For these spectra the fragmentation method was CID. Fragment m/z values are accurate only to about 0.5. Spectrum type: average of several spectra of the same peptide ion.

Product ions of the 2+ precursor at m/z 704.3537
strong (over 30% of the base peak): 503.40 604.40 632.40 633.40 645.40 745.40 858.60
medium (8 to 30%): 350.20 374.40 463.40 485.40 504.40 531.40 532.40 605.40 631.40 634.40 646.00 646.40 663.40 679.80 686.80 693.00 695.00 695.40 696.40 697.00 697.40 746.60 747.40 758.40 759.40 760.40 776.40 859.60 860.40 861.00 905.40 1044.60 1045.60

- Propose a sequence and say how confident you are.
  EAYGELLEENIK (confidence 99%)

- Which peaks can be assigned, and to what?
  374.40,y3
485.40,y4-H2O or y8-H2O++
503.40,y4
504.40,y4 M+1
532.40,b5-H2O
604.40,y10++
632.40,y5
633.40,y5 M+1
645.40,b6-H2O
663.40,b6
695.40,prec-H2O++
745.40,y6
746.60,y6 M+1
758.40,b7-H2O
759.40,b7-H2O M+1
776.40,b7
858.60,y7
859.60,y7 M+1
905.40,b8
1044.60,y9
1045.60,y9 M+1

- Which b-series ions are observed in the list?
  b6, b7 and b8.

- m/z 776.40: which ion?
  The annotation at m/z 776.40 is b7, which stands for the first 7 residues (EAYGELL), charge 1+.

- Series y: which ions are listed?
  y3, y4, y5, y6, y7, y9 and y10.